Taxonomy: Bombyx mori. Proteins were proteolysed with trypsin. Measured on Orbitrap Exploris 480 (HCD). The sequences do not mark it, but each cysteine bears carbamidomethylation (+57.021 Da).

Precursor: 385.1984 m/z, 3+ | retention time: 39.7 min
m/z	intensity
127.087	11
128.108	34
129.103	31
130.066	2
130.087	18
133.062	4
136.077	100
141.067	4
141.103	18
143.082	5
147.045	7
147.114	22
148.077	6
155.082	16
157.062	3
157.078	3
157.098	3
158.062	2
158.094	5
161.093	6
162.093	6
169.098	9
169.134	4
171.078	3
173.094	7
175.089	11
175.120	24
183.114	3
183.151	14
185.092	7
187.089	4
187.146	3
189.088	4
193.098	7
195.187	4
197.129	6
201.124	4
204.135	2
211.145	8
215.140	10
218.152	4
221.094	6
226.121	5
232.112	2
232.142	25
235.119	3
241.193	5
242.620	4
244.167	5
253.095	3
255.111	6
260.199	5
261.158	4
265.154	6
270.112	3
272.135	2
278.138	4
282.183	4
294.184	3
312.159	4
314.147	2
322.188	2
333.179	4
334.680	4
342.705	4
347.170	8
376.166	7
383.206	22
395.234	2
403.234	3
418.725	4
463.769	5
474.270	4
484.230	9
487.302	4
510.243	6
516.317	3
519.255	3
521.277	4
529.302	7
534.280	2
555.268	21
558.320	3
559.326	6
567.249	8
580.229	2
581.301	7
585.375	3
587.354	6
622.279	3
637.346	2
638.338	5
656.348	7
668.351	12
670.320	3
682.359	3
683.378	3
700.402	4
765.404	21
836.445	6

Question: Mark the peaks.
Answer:
mz,ion
175.120,y1
232.142,y2
347.170,y3
484.230,y4
242.620,y4^2+
555.268,y5
278.138,y5^2+
668.351,y6
334.680,y6^2+
765.404,y7
383.206,y7^2+
836.445,y8
418.725,y8^2+
221.094,b2
158.094,y1-NH3
193.098,a2
226.121,int GPA
282.183,int APL
322.188,int LAH
136.077,immonium Y

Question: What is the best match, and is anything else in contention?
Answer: YGPAPLAHDGR
Probability correct: 0.99

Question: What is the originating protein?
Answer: Putative cuticle protein (BmorCPH30, C0H6I7), residues 85 to 95.

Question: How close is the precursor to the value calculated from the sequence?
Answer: The theoretical m/z is 385.1965, which gives an error of +5.0 ppm.

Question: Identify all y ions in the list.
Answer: y1, y2, y3, y4, y5, y6, y7 and y8.

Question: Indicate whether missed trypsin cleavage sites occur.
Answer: The peptide contains none.